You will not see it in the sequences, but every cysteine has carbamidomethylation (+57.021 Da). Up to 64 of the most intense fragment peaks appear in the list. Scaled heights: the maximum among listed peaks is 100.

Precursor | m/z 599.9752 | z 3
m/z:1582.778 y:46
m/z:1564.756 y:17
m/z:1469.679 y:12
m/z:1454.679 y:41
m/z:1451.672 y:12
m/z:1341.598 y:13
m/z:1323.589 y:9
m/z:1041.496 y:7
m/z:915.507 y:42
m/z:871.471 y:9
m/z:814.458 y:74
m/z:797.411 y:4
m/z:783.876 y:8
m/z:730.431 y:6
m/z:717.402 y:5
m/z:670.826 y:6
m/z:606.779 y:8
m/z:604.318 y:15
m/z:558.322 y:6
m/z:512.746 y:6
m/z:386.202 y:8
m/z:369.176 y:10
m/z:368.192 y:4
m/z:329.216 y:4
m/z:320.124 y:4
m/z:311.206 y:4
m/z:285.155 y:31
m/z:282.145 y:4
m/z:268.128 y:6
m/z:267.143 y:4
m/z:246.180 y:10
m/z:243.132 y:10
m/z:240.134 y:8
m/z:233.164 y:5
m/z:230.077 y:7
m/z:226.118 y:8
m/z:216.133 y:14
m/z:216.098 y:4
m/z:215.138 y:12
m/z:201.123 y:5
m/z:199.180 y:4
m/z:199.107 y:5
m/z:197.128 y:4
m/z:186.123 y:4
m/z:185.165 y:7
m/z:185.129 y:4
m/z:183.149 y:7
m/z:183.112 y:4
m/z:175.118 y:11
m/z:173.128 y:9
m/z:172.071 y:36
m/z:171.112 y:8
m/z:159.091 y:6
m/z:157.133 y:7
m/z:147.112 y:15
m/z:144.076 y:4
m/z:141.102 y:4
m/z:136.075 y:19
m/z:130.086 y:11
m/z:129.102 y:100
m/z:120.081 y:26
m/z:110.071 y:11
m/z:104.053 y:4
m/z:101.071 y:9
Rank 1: SKLEALDNAFLPVSQK and a potassium ion in place of a proton (+37.956 Da), position not fixed by the fragments
ID confidence: very low, 30%
Alternative assignments: none of these [moderate, 70%]
Neutral mass: 1796.904 Da
Marked peaks:
m/z:1582.778 y:46 annotation:y14+
m/z:1564.756 y:17 annotation:y14-H2O+
m/z:1469.679 y:12 annotation:y13+
m/z:1454.679 y:41 annotation:n/a
m/z:1451.672 y:12 annotation:y13-H2O+
m/z:1341.598 y:13 annotation:n/a
m/z:1323.589 y:9 annotation:n/a
m/z:1041.496 y:7 annotation:n/a
m/z:915.507 y:42 annotation:n/a
m/z:871.471 y:9 annotation:n/a
m/z:814.458 y:74 annotation:n/a
m/z:797.411 y:4 annotation:n/a
m/z:783.876 y:8 annotation:n/a
m/z:730.431 y:6 annotation:n/a
m/z:717.402 y:5 annotation:n/a
m/z:670.826 y:6 annotation:y12++
m/z:606.779 y:8 annotation:n/a
m/z:604.318 y:15 annotation:n/a
m/z:558.322 y:6 annotation:y5+
m/z:512.746 y:6 annotation:n/a
m/z:386.202 y:8 annotation:n/a
m/z:369.176 y:10 annotation:n/a
m/z:368.192 y:4 annotation:n/a
m/z:329.216 y:4 annotation:b3+
m/z:320.124 y:4 annotation:n/a
m/z:311.206 y:4 annotation:b3-H2O+
m/z:285.155 y:31 annotation:n/a
m/z:282.145 y:4 annotation:n/a
m/z:268.128 y:6 annotation:n/a
m/z:267.143 y:4 annotation:n/a
m/z:246.180 y:10 annotation:n/a
m/z:243.132 y:10 annotation:n/a
m/z:240.134 y:8 annotation:n/a
m/z:233.164 y:5 annotation:n/a
m/z:230.077 y:7 annotation:n/a
m/z:226.118 y:8 annotation:n/a
m/z:216.133 y:14 annotation:b2+
m/z:216.098 y:4 annotation:n/a
m/z:215.138 y:12 annotation:n/a
m/z:201.123 y:5 annotation:n/a
m/z:199.180 y:4 annotation:n/a
m/z:199.107 y:5 annotation:b2-NH3+
m/z:197.128 y:4 annotation:n/a
m/z:186.123 y:4 annotation:n/a
m/z:185.165 y:7 annotation:n/a
m/z:185.129 y:4 annotation:n/a
m/z:183.149 y:7 annotation:n/a
m/z:183.112 y:4 annotation:n/a
m/z:175.118 y:11 annotation:n/a
m/z:173.128 y:9 annotation:n/a
m/z:172.071 y:36 annotation:n/a
m/z:171.112 y:8 annotation:n/a
m/z:159.091 y:6 annotation:n/a
m/z:157.133 y:7 annotation:n/a
m/z:147.112 y:15 annotation:y1+
m/z:144.076 y:4 annotation:n/a
m/z:141.102 y:4 annotation:n/a
m/z:136.075 y:19 annotation:n/a
m/z:130.086 y:11 annotation:y1-NH3+
m/z:129.102 y:100 annotation:y1-H2O+
m/z:120.081 y:26 annotation:imm(F)
m/z:110.071 y:11 annotation:n/a
m/z:104.053 y:4 annotation:n/a
m/z:101.071 y:9 annotation:imm(Q)

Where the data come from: Cleavage enzyme: trypsin. Instrument of acquisition: Q Exactive. The peak lists were processed by MaxQuant, which moves fragments of known charge to their 1+ m/z.